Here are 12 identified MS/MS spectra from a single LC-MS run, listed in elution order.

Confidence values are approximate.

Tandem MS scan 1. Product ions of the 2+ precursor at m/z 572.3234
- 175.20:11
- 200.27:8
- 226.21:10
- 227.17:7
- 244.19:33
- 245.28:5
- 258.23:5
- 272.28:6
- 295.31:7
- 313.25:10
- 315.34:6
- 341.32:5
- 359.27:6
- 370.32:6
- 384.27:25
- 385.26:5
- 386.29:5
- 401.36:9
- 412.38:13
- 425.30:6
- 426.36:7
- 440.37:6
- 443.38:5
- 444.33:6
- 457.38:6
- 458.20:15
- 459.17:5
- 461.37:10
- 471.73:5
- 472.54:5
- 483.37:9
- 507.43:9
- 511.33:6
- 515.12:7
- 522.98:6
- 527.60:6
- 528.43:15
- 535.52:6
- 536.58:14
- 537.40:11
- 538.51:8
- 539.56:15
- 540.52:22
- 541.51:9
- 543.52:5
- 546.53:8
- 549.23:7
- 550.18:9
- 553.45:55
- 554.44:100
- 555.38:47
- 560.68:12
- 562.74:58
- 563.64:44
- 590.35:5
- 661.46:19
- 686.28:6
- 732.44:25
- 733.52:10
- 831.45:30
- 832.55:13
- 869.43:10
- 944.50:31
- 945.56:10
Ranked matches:
- AKIVAAEGEQK	0.99
PTMs: none | Error: +2.4 ppm | Backbone bonds with an ion: 7 of 10 | Precursor neutral mass: 1142.632 Da
Ions assigned: 200.27 b2, 258.23 y2-NH3, 295.31 b3-H2O, 313.25 b3, 384.27 a4, 386.29 y3-H2O, 412.38 b4, 443.38 y4-H2O, 444.33 y4-NH3, 461.37 y4, 483.37 b5, 554.44 b6, 555.38 b6 iso1, 590.35 y5, 661.46 y6, 732.44 y7, 733.52 y7 iso1, 831.45 y8, 832.55 y8 iso1, 869.43 b9, 944.50 y9, 945.56 y9 iso1

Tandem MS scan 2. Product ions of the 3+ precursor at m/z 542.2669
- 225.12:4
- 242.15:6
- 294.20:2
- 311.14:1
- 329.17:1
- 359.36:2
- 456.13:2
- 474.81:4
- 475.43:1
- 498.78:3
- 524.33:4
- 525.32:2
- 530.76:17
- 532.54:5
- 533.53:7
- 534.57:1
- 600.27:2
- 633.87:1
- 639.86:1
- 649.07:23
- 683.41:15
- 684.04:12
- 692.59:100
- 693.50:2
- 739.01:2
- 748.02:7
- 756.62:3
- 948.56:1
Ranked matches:
- IQSPNHPSNYQPSR	0.90
PTMs: none | Error: +2.2 ppm | Backbone bonds with an ion: 4 of 13 | Precursor neutral mass: 1623.779 Da
Ions assigned: 225.12 b2-NH3, 242.15 b2, 359.36 y3, 474.81 y8++, 649.07 y11++, 683.41 y12-H2O++, 692.59 y12++, 948.56 y8

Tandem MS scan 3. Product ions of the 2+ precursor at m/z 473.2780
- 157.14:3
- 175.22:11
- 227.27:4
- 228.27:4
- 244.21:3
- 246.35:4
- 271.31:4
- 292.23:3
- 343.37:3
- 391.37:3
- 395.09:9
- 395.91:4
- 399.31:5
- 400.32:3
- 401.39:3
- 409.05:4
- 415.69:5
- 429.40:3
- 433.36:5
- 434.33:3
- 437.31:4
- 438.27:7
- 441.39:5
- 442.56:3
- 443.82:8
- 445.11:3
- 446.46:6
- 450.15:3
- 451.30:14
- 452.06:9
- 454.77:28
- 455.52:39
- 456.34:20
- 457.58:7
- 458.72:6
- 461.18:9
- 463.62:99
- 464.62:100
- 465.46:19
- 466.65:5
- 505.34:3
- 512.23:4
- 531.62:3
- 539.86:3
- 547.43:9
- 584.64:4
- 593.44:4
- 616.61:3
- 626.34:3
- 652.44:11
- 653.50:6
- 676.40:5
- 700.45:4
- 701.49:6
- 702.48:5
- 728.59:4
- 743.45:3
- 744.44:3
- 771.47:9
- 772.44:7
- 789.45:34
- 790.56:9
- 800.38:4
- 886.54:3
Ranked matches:
- RLELTSAR	0.99
PTMs: none | Error: +1.2 ppm | Backbone bonds with an ion: 5 of 7 | Precursor neutral mass: 944.541 Da
Ions assigned: 157.14 y1-H2O, 175.22 y1, 399.31 b3, 464.62 p-H2O++, 547.43 y5, 676.40 y6, 700.45 b6, 743.45 a7, 771.47 b7, 789.45 y7, 790.56 y7 iso1

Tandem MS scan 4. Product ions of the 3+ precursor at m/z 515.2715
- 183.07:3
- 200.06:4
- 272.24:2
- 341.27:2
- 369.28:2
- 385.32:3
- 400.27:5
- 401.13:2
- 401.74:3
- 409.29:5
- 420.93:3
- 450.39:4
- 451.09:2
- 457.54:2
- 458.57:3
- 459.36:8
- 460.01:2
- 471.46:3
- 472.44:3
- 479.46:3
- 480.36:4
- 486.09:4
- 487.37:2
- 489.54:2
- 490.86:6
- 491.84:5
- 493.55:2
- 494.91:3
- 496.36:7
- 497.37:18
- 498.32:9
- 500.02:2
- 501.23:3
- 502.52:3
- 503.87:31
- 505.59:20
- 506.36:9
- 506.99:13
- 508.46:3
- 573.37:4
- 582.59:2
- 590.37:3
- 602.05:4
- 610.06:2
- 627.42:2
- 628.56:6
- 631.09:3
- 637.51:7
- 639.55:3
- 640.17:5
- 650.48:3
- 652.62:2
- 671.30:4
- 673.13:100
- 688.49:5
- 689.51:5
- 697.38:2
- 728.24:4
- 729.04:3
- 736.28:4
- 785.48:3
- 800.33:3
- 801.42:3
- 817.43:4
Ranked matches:
- AQAQLDEKEAELAK	0.90
PTMs: none | Error: +2.4 ppm | Backbone bonds with an ion: 3 of 13 | Precursor neutral mass: 1542.793 Da
Ions assigned: 459.36 y8++, 506.99 b9++, 627.42 b6, 673.13 y12++

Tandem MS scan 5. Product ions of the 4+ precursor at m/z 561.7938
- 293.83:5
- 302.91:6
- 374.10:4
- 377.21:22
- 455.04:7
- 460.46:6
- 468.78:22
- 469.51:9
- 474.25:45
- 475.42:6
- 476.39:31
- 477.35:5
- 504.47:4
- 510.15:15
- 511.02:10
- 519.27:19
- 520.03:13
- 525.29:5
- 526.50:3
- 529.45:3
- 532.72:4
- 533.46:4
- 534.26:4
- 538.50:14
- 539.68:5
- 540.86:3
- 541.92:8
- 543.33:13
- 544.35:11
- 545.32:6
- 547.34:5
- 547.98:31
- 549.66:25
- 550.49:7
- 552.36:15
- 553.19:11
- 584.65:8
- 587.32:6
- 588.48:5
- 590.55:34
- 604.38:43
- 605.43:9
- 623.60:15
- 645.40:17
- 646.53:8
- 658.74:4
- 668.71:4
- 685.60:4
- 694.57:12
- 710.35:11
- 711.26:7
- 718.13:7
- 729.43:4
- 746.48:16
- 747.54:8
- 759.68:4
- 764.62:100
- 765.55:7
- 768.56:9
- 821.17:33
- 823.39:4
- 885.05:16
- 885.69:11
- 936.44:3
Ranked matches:
- LKNEGSDLAEKVNELQVSDR	0.99
PTMs: none | Error: +3.0 ppm | Backbone bonds with an ion: 6 of 19 | Precursor neutral mass: 2243.146 Da
Ions assigned: 377.21 y3, 476.39 y4, 477.35 y4 iso1, 510.15 b14+++, 525.29 b5-NH3, 529.45 b10++, 547.98 b15+++, 590.55 b16+++, 604.38 y5, 605.43 y5 iso1, 623.60 b17+++, 694.57 y12++, 764.62 b14++, 821.17 b15++, 885.05 b16++

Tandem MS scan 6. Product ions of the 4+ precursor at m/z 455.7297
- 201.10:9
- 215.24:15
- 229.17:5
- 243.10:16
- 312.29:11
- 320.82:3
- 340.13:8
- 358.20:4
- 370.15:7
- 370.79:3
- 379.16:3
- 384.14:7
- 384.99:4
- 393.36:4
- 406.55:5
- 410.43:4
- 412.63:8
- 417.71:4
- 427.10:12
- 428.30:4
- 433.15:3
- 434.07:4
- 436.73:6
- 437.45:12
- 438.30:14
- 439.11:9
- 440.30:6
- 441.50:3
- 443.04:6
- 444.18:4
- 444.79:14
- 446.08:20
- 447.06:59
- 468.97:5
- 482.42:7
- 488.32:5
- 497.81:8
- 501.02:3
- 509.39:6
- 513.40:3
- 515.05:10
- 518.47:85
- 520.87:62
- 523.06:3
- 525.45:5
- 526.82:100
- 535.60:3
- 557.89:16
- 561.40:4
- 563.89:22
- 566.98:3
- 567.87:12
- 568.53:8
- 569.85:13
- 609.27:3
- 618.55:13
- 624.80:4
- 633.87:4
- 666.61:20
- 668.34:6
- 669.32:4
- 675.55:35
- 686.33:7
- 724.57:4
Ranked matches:
- LEDLNTVLHQTEDHR	0.99
PTMs: none | Error: +2.0 ppm | Backbone bonds with an ion: 8 of 14 | Precursor neutral mass: 1818.890 Da
Ions assigned: 215.24 a2, 243.10 b2, 312.29 y2, 340.13 b3-H2O or y8-H2O+++, 358.20 b3, 412.63 y10+++, 427.10 y3, 518.47 y8++ or b9++, 526.82 y13+++, 567.87 y9++, 569.85 y14+++, 618.55 y10++, 675.55 y11++, 686.33 b6

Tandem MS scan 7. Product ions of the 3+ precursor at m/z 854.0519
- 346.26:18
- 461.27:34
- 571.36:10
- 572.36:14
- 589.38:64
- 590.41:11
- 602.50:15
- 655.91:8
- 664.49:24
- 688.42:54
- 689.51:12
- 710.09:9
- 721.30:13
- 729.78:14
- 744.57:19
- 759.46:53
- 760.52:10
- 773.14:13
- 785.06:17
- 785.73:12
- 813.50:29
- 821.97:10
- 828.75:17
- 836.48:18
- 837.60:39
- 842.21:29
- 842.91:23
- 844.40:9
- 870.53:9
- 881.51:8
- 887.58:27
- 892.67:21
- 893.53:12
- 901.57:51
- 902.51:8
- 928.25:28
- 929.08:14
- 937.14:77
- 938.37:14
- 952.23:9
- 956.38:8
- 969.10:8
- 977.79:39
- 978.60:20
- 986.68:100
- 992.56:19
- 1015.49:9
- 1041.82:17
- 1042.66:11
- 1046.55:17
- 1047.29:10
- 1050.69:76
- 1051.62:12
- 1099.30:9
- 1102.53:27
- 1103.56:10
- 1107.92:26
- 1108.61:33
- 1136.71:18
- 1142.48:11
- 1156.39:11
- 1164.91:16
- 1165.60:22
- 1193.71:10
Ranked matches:
- YGNAAHNDLWNAMSQQAVQDGGGR	0.99
PTMs: none | Error: +1.1 ppm | Backbone bonds with an ion: 12 of 23 | Precursor neutral mass: 2559.134 Da
Ions assigned: 346.26 y4, 461.27 y5, 571.36 y6-H2O, 589.38 y6, 590.41 y6 iso1, 664.49 b12++, 688.42 y7, 689.51 y7 iso1, 710.09 y14++, 759.46 y8, 760.52 y8 iso1, 837.60 b15++, 887.58 y9, 901.57 b16++, 937.14 b17++, 986.68 b18++, 1015.49 y10, 1050.69 b19++, 1102.53 y11, 1103.56 y11 iso1, 1136.71 b21++, 1142.48 b10, 1193.71 b23++

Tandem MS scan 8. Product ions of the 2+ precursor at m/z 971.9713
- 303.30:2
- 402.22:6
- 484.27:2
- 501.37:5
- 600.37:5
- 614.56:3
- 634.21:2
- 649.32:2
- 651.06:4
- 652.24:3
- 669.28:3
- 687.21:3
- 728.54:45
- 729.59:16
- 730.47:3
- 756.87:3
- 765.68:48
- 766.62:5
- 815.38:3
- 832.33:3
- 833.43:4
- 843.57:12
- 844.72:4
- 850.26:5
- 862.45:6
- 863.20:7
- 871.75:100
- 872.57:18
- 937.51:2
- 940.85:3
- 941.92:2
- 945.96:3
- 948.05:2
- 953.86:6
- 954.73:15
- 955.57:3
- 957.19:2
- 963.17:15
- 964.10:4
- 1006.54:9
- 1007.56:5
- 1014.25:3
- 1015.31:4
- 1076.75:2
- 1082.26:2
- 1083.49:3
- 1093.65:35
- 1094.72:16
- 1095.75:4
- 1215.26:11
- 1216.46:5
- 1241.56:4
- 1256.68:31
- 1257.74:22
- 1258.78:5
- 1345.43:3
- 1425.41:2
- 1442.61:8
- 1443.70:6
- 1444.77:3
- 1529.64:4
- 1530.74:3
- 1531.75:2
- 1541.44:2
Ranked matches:
- SNPDSWYSYDNLVVKR	0.99
PTMs: none | Error: +3.1 ppm | Backbone bonds with an ion: 10 of 15 | Precursor neutral mass: 1941.928 Da
Ions assigned: 303.30 y2, 402.22 y3, 614.56 y5, 669.28 b6-H2O, 687.21 b6, 728.54 y6, 729.59 y6 iso1, 765.68 y12++, 832.33 b7-H2O, 833.43 b7-NH3, 843.57 y7, 844.72 y7 iso1, 850.26 b7, 871.75 y14++, 937.51 b8, 963.17 p-H2O++, 1006.54 y8, 1007.56 y8 iso1, 1083.49 b9-NH3, 1093.65 y9, 1094.72 y9 iso1, 1215.26 b10, 1256.68 y10, 1257.74 y10 iso1, 1442.61 b12 or y11, 1529.64 y12, 1530.74 y12 iso1

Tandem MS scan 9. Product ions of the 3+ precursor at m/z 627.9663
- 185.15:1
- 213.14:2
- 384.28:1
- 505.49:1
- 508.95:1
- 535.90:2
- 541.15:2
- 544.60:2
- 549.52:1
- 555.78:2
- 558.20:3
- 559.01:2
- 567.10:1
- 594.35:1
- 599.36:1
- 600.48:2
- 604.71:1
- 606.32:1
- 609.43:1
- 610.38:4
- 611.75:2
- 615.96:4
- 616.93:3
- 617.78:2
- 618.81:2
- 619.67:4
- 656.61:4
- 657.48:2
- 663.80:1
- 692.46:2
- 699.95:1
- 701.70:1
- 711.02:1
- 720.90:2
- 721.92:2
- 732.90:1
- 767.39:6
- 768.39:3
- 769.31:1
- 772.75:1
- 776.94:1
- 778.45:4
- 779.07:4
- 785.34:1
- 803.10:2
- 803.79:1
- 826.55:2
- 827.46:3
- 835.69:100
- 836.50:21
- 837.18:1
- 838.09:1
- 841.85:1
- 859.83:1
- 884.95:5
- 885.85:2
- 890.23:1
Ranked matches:
- LVNDEDRSWFDNLMK	0.99
PTMs: none | Error: +2.3 ppm | Backbone bonds with an ion: 6 of 14 | Precursor neutral mass: 1880.877 Da
Ions assigned: 213.14 b2, 558.20 b9++, 656.61 y10++, 720.90 y11++, 767.39 y6, 768.39 y6 iso1, 778.45 y12++, 835.69 y13++, 884.95 y14++

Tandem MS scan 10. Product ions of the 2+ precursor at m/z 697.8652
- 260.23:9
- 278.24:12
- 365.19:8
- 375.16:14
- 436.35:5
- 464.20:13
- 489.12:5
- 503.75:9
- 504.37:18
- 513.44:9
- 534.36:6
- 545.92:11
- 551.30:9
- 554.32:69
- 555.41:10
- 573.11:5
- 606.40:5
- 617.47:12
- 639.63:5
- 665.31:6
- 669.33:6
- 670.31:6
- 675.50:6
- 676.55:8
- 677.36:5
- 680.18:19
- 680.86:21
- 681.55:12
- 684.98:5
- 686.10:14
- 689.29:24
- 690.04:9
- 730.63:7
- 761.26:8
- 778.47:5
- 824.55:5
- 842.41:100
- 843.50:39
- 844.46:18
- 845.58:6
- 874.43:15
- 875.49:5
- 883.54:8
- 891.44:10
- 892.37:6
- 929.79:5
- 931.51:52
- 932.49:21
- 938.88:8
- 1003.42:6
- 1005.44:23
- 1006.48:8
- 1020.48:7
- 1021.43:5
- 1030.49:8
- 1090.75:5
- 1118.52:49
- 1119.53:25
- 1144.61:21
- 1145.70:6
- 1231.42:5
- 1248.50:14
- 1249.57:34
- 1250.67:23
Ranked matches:
- SYNVSNLLEDLK	0.99
PTMs: none | Error: +5.0 ppm | Backbone bonds with an ion: 10 of 11 | Precursor neutral mass: 1393.716 Da
Ions assigned: 260.23 y2, 365.19 b3, 375.16 y3, 436.35 a4, 464.20 b4, 504.37 y4, 534.36 b5-NH3, 551.30 b5, 617.47 y5, 665.31 b6, 761.26 b7-NH3, 778.47 b7, 844.46 y7, 845.58 y7 iso1, 874.43 b8-NH3, 875.49 b8-NH3 iso1, 891.44 b8, 892.37 b8 iso1, 931.51 y8, 932.49 y8 iso1, 1003.42 b9-NH3, 1020.48 b9, 1021.43 b9 iso1, 1030.49 y9, 1118.52 b10-NH3, 1119.53 b10-NH3 iso1, 1144.61 y10, 1145.70 y10 iso1, 1248.50 b11

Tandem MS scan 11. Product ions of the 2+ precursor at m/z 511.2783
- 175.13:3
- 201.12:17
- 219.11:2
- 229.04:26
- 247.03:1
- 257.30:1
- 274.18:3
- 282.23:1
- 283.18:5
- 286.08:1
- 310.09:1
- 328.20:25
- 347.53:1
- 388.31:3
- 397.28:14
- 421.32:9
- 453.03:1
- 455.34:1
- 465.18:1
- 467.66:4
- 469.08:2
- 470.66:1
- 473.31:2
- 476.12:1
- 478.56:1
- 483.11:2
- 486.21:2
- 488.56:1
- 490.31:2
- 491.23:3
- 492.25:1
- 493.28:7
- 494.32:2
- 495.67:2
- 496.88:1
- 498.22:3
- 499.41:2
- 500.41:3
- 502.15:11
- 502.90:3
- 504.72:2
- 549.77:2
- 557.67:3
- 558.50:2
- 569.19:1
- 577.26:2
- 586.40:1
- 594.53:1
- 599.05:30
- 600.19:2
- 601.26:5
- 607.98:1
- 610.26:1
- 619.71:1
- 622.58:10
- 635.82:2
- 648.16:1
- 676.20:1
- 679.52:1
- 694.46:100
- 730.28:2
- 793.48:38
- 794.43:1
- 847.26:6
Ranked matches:
- DLVWSFVR	0.98
PTMs: none | Error: +2.7 ppm | Backbone bonds with an ion: 5 of 7 | Precursor neutral mass: 1020.542 Da
Ions assigned: 175.13 y1, 201.12 a2, 229.04 b2, 274.18 y2, 328.20 b3, 397.28 y6++, 421.32 y3, 490.31 y4-H2O, 491.23 y4-NH3, 492.25 y4-NH3 iso1, 502.15 p-H2O++, 601.26 b5, 694.46 y5, 730.28 b6-H2O, 793.48 y6, 794.43 y6 iso1

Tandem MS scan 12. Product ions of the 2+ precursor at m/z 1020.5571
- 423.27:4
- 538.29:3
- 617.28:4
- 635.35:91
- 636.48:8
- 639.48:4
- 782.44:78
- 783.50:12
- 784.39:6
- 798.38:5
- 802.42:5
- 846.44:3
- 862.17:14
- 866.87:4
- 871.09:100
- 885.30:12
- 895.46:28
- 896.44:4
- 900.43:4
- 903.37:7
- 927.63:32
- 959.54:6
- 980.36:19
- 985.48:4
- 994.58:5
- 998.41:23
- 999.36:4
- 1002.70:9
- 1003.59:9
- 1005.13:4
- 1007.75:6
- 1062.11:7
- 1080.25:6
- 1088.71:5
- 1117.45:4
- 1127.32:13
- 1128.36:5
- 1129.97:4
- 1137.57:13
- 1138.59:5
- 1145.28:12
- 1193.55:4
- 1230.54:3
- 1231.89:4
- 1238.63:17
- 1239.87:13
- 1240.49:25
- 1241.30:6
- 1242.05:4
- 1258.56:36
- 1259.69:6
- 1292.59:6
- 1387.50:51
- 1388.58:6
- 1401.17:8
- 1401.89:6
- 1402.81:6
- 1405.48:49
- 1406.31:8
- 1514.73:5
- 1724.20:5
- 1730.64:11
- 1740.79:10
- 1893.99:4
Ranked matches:
- SVLPELYTLELFPDLYK	0.99
PTMs: none | Error: +6.3 ppm | Backbone bonds with an ion: 13 of 16 | Precursor neutral mass: 2039.100 Da
Ions assigned: 423.27 y3, 538.29 y4, 617.28 y5-H2O, 635.35 y5, 636.48 y5 iso1, 639.48 b6, 782.44 y6, 783.50 y6 iso1, 802.42 b7, 862.17 y14-H2O++, 871.09 y14++, 885.30 b8-H2O, 895.46 y7, 896.44 y7 iso1, 903.37 b8, 927.63 y15++, 998.41 b9-H2O, 999.36 b9-H2O iso1, 1117.45 a10, 1137.57 y9, 1138.59 y9 iso1, 1145.28 b10, 1230.54 a11, 1238.63 y10, 1240.49 b11-H2O, 1241.30 b11-H2O iso1, 1258.56 b11, 1259.69 b11 iso1, 1387.50 b12-H2O, 1388.58 b12-H2O iso1, 1405.48 b12, 1406.31 b12 iso1, 1514.73 y12, 1730.64 b15, 1740.79 y14, 1893.99 b16

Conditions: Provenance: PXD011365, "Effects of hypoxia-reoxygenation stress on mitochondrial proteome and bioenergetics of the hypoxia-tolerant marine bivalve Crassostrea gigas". Sample species: Magallana gigas. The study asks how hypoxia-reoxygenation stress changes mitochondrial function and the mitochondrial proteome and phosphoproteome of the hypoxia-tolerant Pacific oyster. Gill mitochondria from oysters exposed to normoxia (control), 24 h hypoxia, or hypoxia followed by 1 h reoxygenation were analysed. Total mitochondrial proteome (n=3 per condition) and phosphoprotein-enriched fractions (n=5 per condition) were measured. Recorded for this sample: material: gill mitochondria. The digestion used trypsin. MS2 fragmentation method: CID. The fragment scans are low resolution (about ±0.5 m/z).